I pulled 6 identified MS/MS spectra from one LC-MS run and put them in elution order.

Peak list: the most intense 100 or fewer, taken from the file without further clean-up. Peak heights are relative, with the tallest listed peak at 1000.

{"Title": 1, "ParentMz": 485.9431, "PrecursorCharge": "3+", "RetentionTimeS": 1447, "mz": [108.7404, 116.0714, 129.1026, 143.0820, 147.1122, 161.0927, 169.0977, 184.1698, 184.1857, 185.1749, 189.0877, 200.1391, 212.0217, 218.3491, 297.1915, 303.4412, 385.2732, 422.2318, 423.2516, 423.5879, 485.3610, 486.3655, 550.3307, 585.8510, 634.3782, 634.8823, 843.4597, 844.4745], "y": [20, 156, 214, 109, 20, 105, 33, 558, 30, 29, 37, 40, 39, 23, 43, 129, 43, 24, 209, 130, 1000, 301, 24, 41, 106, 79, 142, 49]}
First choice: STPAKKPEAAVTQK
Estimated confidence: strong, 90%
Precursor error: -1.2 ppm
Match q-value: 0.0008
Protein match: CCHC-type domain-containing protein (Dvir\GJ17244, B4LU55)
Peak labels: 129.10 y1-H2O, 147.11 y1, 161.09 a2, 189.09 b2, 297.19 internal-PAK, 422.23 y8++, 423.25 y12+++, 423.59 y12+++ 13C, 550.33 y10++, 585.85 y11++, 634.38 y12++, 634.88 y12++ 13C, 843.46 y8

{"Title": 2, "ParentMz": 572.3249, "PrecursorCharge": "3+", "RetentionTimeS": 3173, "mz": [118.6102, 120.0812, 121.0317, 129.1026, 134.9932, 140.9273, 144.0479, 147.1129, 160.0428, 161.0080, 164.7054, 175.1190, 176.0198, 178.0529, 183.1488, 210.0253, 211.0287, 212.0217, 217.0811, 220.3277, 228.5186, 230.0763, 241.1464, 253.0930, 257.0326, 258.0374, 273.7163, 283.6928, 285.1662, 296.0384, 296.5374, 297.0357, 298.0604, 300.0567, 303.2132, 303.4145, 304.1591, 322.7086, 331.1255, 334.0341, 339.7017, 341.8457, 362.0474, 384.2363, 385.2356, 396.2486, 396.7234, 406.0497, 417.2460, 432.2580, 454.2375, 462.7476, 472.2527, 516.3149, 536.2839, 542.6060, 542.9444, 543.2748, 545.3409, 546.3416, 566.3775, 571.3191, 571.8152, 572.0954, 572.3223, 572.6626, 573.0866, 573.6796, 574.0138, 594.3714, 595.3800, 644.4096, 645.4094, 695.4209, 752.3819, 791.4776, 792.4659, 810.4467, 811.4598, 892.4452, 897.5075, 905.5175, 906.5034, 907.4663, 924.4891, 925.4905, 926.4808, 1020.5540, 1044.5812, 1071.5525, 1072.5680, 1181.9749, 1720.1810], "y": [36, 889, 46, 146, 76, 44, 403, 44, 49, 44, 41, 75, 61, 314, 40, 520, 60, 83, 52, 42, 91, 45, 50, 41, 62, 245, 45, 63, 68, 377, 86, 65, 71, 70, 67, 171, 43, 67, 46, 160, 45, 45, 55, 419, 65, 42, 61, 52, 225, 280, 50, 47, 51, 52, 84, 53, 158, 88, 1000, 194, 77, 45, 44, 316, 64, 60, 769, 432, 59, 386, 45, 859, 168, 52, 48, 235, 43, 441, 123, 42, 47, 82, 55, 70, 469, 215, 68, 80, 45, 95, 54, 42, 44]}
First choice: QRVPITDNFVIERK
Estimated confidence: very strong, 99%
Precursor error: +0.2 ppm
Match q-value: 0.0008
Protein match: Large ribosomal subunit protein uL30 (Dvir\GJ17944, B4M9C2)
Peak labels: 120.08 immonium F, 129.10 y1-H2O, 147.11 y1, 217.08 internal-TD, 230.08 internal-DN, 241.15 b4++, 285.17 b2, 303.21 y2, 322.71 y5++, 331.13 internal-TDN, 339.70 b6-NH3++, 384.24 b3, 385.24 b3 13C, 396.72 b7-H2O++, 432.26 y3, 454.24 b8-NH3++, 462.75 b8++, 536.28 b9++, 545.34 y4, 546.34 y4 13C, 566.38 a5, 572.32 parent+++, 594.37 b5, 595.38 b5 13C, 644.41 y5, 645.41 y5 13C, 695.42 b6, 791.48 y6, 810.45 b7, 905.52 y7, 907.47 b8-NH3, 924.49 b8, 925.49 b8 13C, 1020.55 y8, 1071.55 b9

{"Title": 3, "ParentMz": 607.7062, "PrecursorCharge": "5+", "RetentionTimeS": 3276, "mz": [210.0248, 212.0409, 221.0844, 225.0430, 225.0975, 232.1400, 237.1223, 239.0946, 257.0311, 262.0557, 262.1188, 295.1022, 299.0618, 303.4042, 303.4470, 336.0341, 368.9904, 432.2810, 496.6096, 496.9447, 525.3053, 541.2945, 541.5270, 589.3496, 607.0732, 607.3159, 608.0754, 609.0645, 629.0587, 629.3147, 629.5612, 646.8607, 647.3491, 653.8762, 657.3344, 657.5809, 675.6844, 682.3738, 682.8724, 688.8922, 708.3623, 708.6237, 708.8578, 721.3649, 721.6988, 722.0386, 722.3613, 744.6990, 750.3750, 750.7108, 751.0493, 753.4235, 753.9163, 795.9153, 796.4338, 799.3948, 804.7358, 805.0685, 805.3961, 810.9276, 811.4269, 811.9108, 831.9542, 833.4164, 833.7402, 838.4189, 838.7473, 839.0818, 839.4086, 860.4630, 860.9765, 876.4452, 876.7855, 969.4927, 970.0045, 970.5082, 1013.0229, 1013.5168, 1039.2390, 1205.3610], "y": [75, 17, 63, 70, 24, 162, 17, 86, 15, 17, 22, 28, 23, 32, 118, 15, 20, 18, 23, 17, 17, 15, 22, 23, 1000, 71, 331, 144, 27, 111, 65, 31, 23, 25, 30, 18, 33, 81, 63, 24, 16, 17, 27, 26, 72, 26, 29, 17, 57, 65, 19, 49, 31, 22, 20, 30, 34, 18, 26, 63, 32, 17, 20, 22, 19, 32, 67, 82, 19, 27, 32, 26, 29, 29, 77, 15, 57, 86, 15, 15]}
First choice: GFGFITYSHSSMVDEAQKARPHKIDGR
Estimated confidence: very strong, 99%
Precursor error: +2.2 ppm
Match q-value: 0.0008
Protein match: Uncharacterized protein, isoform C (Dvir\GJ22934, A0A0Q9WG05)
Peak labels: 232.14 y2, 262.12 b3, 525.31 y9++, 589.35 y10++, 675.68 y18+++, 688.89 y12++, 721.36 y19+++, 750.38 y20+++, 750.71 y20+++ 13C, 751.05 y20+++ 13C2, 753.42 y13++, 804.74 y21+++, 805.07 y21+++ 13C, 805.40 y21+++ 13C2, 810.93 y14++, 811.43 y14++ 13C, 838.42 y22+++, 838.75 y22+++ 13C, 839.08 y22+++ 13C2, 860.46 y15++, 969.49 y17++, 1013.02 y18++, 1013.52 y18++ 13C

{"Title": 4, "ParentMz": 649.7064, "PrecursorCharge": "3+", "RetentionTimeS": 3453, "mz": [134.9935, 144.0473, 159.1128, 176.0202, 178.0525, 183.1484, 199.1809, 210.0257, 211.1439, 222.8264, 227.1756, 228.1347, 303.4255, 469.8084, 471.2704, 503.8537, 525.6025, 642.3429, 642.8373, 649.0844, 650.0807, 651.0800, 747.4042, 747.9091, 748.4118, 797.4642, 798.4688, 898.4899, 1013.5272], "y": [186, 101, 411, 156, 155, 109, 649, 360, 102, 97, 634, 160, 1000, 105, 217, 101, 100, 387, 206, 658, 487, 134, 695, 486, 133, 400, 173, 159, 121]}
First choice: LLINPLAAQDTPKTPAQR
Estimated confidence: strong, 90%
Precursor error: +1.3 ppm
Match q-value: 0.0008
Protein match: Ribosomal RNA processing protein 1 homolog (Dvir\GJ18264, B4M977)
Peak labels: 183.15 internal-PL-CO, 199.18 a2, 211.14 internal-PL, 227.18 b2, 228.13 internal-IN, 471.27 y4, 642.34 y12++, 747.40 y14++, 747.91 y14++ 13C, 748.41 y14++ 13C2, 797.46 y7, 798.47 y7 13C, 1013.53 y9

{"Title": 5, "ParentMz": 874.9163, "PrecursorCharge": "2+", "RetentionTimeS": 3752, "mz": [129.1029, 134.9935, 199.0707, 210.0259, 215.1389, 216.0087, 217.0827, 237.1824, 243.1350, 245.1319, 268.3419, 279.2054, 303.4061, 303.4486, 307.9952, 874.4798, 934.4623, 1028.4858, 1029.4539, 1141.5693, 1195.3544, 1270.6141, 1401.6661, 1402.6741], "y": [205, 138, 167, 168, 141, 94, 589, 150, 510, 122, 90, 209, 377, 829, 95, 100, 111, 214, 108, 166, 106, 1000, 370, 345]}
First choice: KLEEGLGEGDLEMLES
Estimated confidence: strong, 90%
Precursor error: -0.3 ppm
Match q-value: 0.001
Protein match: Probable ribosome biogenesis protein RLP24 (Dvir\GJ23794, B4LXL1)
Peak labels: 217.08 y2-H2O, 1028.49 b10, 1141.57 b11, 1270.61 b12, 1401.67 b13, 1402.67 b13 13C

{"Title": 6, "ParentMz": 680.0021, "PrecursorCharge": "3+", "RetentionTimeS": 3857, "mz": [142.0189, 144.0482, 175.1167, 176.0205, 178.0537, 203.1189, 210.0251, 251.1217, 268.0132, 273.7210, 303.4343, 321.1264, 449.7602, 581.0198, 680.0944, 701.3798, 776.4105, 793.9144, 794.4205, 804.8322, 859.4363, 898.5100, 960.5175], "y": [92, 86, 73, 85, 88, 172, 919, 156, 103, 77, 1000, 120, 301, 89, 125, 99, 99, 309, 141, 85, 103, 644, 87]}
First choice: [Acetyl]-MFMNANLFEPGKSKPER
Estimated confidence: strong, 90%
Precursor error: +1.6 ppm
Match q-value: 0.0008
Protein match: Exosome complex component RRP45 (Dvir\GJ11305, B4LC44)
Peak labels: 175.12 y1, 321.13 b2, 449.76 y8++, 701.38 y12++, 793.91 y14++, 794.42 y14++ 13C, 859.44 y15++, 898.51 y8

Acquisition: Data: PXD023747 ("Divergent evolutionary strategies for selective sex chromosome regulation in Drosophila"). Species: Drosophila virilis. The study asks how the dosage compensation complex selects X-chromosome binding sites in Drosophila virilis compared with D. melanogaster. FLAG-tagged virilis MSL2 was affinity-purified and its interacting proteins identified by label-free mass spectrometry against FLAG-only control pull-downs, with 4 biological replicates each. Sample details: treatment: FLAG pull-down of MSL2vir-FLAG; extract: anti-FLAG affinity purification, on-bead tryptic digest. The peptides result from digestion with trypsin. MS/MS on Q Exactive HF, fragmentation by HCD.